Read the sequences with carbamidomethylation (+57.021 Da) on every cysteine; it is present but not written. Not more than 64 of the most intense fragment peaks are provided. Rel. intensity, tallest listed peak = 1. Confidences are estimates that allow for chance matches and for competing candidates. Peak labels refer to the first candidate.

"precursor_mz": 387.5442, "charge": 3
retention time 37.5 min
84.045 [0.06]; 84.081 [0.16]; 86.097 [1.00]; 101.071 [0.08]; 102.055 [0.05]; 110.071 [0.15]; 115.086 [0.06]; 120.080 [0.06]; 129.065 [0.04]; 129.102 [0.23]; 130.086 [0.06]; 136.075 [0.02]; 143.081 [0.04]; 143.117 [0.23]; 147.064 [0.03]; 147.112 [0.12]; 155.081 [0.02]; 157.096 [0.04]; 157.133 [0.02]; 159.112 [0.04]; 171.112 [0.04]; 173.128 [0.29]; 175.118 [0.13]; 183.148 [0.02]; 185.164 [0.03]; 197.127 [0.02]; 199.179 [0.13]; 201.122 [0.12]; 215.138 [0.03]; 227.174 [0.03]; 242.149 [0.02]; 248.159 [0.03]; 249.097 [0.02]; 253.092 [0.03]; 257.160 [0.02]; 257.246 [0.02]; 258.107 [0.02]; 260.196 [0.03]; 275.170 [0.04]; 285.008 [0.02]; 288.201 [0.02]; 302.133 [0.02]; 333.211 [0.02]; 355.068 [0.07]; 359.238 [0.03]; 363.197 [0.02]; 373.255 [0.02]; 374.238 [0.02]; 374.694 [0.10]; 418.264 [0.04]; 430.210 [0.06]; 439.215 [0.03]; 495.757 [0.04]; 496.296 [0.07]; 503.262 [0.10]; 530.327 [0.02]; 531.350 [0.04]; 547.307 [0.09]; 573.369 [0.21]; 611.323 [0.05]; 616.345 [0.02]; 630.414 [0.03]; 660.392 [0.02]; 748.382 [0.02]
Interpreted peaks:
| m/z | ion |
|---|---|
| 175.12 | y1 +R |
| 288.20 | y2 +I |
| 359.24 | y3 +A |
| 496.30 | y4 +H |
| 611.32 | y5 +D |
| 748.38 | y6 +H |
| 374.69 | y6^2 |
| 439.22 | y7^2 +E |
| 495.76 | y8^2 +I |
| 171.11 | b2 +GL |
| 430.21 | y7-H2O^2 |
| 143.12 | a2 |
| 199.18 | LI-CO internal |
| 227.17 | LI internal |
| 253.09 | HD internal |
| 84.05 | imm E-H2O |
| 86.10 | imm L/I |
| 102.06 | imm E |
| 110.07 | imm H |
Call: GLIEHDHAIR 0.99
Error: +0.8 ppm
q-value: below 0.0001
Taxon: Sparus aurata
Measured neutral mass: 1159.611 Da
Order taken from the database: G1-L2

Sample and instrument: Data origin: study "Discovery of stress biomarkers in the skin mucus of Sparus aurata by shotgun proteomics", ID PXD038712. The sample comes from Sparus aurata. The sample: material: skin mucus; treatment: hypoxia. The digesting enzyme was trypsin. What were the spectra measured on? Q Exactive.